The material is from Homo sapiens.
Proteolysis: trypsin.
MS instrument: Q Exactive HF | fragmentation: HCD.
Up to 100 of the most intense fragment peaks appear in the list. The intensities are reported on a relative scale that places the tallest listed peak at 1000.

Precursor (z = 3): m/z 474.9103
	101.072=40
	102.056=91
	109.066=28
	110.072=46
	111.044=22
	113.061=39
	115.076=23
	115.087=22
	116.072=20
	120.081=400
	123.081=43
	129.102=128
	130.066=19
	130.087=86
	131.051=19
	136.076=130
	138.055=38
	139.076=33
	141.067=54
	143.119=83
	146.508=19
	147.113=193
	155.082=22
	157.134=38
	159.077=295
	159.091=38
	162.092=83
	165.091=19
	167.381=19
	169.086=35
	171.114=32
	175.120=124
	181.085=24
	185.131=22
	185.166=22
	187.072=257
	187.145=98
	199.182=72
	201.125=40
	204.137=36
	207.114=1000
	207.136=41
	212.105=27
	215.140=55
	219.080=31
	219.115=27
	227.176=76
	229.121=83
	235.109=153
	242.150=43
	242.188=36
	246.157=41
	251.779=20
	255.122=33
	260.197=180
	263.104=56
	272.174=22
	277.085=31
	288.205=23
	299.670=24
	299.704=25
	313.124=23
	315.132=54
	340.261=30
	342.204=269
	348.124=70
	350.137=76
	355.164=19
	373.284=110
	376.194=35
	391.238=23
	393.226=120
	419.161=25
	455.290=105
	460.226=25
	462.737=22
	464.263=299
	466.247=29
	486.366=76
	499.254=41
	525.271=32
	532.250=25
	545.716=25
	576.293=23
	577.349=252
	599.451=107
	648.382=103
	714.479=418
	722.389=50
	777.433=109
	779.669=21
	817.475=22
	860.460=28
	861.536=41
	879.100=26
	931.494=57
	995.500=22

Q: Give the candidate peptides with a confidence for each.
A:
1. DAAGIAM[+15.9949]EAIAFAR - 99%

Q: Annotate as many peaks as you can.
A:
y(1): 175.120
y(2): 246.157
y(3): 393.226
y(4): 464.263
y(5): 577.349
y(6): 648.382
y(7): 777.433
y(8)^2+: 462.737
y(9): 995.500
b(2): 187.072
b(4): 315.132
b(6): 499.254
a(2): 159.077
int(AGI): 242.150
int(AM[+15.9949]E): 348.124
int(AM[+15.9949]EA): 419.161
E immonium: 102.056
F immonium: 120.081
Likely also present: SFDLLILK, charge 2, m/z 474.79; its peaks: y(1) 147.113, b(2) 235.109, y(2) 260.197, b(3) 350.137, y(3) 373.284, y(4) 486.366, y(5) 599.451, y(6) 714.479